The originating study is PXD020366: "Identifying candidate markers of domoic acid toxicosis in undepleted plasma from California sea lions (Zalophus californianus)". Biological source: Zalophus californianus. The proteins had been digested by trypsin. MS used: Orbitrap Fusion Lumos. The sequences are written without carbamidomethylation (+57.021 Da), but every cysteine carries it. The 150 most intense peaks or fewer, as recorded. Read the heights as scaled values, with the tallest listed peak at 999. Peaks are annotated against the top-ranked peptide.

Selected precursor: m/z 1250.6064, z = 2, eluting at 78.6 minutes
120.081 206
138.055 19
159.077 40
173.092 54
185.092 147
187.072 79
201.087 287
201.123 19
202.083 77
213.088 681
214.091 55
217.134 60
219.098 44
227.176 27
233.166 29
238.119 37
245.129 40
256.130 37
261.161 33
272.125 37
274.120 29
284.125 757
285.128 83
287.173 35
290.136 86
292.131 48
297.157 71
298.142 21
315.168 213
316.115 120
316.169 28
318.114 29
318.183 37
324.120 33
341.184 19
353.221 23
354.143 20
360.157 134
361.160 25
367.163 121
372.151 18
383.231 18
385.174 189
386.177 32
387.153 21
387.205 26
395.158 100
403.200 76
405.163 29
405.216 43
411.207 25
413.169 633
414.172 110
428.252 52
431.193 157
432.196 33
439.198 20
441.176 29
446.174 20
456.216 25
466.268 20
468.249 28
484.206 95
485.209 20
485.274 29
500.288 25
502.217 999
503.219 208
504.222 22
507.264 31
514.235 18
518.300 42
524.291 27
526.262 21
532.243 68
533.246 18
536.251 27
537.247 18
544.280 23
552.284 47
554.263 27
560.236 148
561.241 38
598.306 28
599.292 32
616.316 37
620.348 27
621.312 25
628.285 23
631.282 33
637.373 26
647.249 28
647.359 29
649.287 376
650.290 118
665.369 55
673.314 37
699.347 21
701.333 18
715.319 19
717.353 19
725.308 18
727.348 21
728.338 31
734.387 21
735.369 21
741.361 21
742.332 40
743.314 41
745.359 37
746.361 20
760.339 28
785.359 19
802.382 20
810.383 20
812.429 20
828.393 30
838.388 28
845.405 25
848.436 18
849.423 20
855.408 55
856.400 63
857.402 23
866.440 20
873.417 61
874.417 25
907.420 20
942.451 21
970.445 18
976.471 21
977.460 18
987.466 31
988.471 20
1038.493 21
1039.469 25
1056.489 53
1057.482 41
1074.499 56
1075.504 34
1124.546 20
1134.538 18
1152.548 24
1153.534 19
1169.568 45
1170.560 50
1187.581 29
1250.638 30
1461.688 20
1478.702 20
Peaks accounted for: y2 (219.10) | y3 (290.14) | y4 (405.16) | y5 (502.22) | y6 (649.29) | b2 (202.08) | b3 (315.17) | b4 (428.25) | b5 (485.27) | b6 (616.32) | b7 (745.36) | b8 (802.38) | b9 (873.42) | b10 (987.47) | b11 (1074.50) | b12 (1187.58) | b15 (1478.70) | y2-H2O (201.09) | y3-H2O (272.13) | y4-H2O (387.15) | y5-H2O (484.21) | b3-H2O (297.16) | b3-NH3 (298.14) | b5-NH3 (468.25) | b6-H2O (598.31) | b6-NH3 (599.29) | b7-H2O (727.35) | b7-NH3 (728.34) | b8-NH3 (785.36) | b9-H2O (855.41) | b11-H2O (1056.49) | b12-H2O (1169.57) | b12-NH3 (1170.56) | b15-NH3 (1461.69) | a3 (287.17) | int. EG-CO (159.08) | int. PD-CO (185.09) | int. EG (187.07) | int. SL (201.12) | int. PD (213.09) | int. FP-CO (217.13) | int. LL (227.18) | int. IF-CO (233.17) | int. FP (245.13) | int. IF (261.16) | int. FSG-H2O (274.12) | int. PDA (284.13) | int. FSG (292.13) | int. DAE (316.12) | int. GME (318.11) | int. GFL (318.18) | int. FPD (360.16) | int. EGAN (372.15) | int. IFSG (405.22) | int. PDAE (413.17) | int. FPDA (431.19) | int. FSGF (439.20) | Imm-F (120.08) | int. PD isotope (214.09) | int. PDA isotope (285.13) | b3 isotope (316.17) | int. FPD isotope (361.16) | int. PDAE isotope (414.17) | int. FPDA isotope (432.20) | y5-H2O isotope (485.21) | y5 isotope (503.22) | y5 2nd isotope (504.22) | y6 isotope (650.29) | b7 isotope (746.36) | b9 isotope (874.42) | b10 isotope (988.47) | b11 isotope (1075.50)
Likeliest peptide: NSLLGMEGANSIFSGFLLFPDAEA
Confidence: 0.99
Modified residues: none
Chemical formula: C113H170N26O36S
Calculated mass: 2499.1992 Da
Error: -0.4 ppm
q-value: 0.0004
Protein: Complement C1q subcomponent subunit B (C1QB, A0A6J2C1N2)
Location: 226-249
Taxon: Zalophus californianus